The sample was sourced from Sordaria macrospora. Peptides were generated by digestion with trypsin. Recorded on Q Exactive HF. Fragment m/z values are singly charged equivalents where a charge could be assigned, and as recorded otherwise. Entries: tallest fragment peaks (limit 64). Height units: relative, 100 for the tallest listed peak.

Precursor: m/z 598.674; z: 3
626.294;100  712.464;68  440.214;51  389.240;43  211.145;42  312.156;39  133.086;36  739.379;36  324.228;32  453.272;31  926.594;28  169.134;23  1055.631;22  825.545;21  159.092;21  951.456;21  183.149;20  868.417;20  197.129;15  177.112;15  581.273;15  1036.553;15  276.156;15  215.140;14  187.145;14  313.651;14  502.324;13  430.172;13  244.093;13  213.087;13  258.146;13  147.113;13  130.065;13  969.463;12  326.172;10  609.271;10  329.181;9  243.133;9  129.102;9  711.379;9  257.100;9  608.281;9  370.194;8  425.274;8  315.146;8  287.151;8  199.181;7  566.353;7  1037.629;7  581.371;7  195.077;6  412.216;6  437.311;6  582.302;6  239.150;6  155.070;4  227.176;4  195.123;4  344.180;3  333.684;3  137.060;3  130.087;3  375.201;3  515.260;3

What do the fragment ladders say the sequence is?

Precursor m/z = 598.674, charge = 3+, neutral mass = 1793.000 Da.

y ladder as read from the C-terminus, with water plus a proton (19.018) as the base:
y1 147.113: +128.095 = K
y2 276.156: +129.043 = E
y3 389.240: +113.084 = L/I
y4 502.324: +113.084 = L/I
y6 712.464: +210.140 = a gap that fits L/I + P (order open)
y7 825.545: +113.081 = L/I
y8 926.594: +101.049 = T
y9 1055.631: +129.037 = E
Delta mass, final y ion to intact peptide (MH+): 738.38 = an unread stretch

b-ion series, N-terminus onward, starting at 1.007 (a proton):
b2 197.129: +196.122 = a gap that fits P + V (order open)
b3 312.156: +115.027 = D
b4 440.214: +128.058 = Q
b5 626.294: +186.080 = W
b6 739.379: +113.085 = L/I
b7 868.417: +129.038 = E
b8 969.463: +101.046 = T

Combined: <196.122>DQWLETL<210.140>LLEK. These steps give only the mass of each gap. Leu and Ile weigh the same, so both are written L.

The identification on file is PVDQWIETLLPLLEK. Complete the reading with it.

PV accounts for the 196.122 gap (calc. 196.121).
LP accounts for the 210.140 gap (calc. 210.137).
The peptide's calculated mass is 1792.997 Da.

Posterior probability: 99%
Identified fragments:
* 129.102 = y1-H2O
* 130.087 = y1-NH3
* 147.113 = y1
* 159.092 = Imm-W
* 169.134 = a2
* 183.149 = int. LP-CO
* 187.145 = int. TL-CO
* 195.123 = y3 2+
* 197.129 = b2
* 199.181 = int. LL-CO
* 211.145 = int. LP
* 215.140 = int. TL
* 227.176 = int. LL
* 243.133 = int. IE
* 244.093 = int. DQ
* 258.146 = y2-H2O
* 276.156 = y2
* 287.151 = int. QW-CO
* 312.156 = b3
* 315.146 = int. QW
* 324.228 = int. LLP
* 326.172 = int. IET-H2O
* 344.180 = int. IET
* 389.240 = y3
* 412.216 = a4
* 425.274 = int. TLLP
* 430.172 = int. DQW
* 437.311 = int. LLPL
* 440.214 = b4
* 453.272 = int. PLLE
* 502.324 = y4
* 581.371 = y5-H2O
* 608.281 = b5-H2O
* 609.271 = b5-NH3
* 626.294 = b5
* 711.379 = a6
* 712.464 = y6
* 739.379 = b6
* 825.545 = y7
* 868.417 = b7
* 926.594 = y8
* 951.456 = b8-H2O
* 969.463 = b8
* 1037.629 = y9-H2O
* 1055.631 = y9